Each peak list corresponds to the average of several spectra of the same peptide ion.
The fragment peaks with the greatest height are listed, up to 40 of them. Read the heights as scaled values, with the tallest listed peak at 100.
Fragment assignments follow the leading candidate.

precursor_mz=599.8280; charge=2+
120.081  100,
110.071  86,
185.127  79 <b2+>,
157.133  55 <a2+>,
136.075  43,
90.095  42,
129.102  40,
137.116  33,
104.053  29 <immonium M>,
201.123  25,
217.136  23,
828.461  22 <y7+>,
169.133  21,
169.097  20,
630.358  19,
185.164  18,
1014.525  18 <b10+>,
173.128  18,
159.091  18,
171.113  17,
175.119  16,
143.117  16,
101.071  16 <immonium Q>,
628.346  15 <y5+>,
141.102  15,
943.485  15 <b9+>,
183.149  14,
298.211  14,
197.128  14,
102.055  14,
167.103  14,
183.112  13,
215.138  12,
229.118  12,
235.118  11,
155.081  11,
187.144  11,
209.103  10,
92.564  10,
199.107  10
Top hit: ALADSLMQLAR(+10.01)
P(correct): 0.99
Modified residues: a heavy SILAC label on R11 | Formula: C44[13C]6H89N11[15N]4O16S | Monoisotopic mass: 1197.6415 Da | Bonds covered: 5 of 10 | Organism: Escherichia coli | Residues whose order the peaks leave open: A1-L2, A3-D4, S5-L6, M7-L9

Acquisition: In terms of species, the sample is from Escherichia coli. Fragment ions were generated by HCD.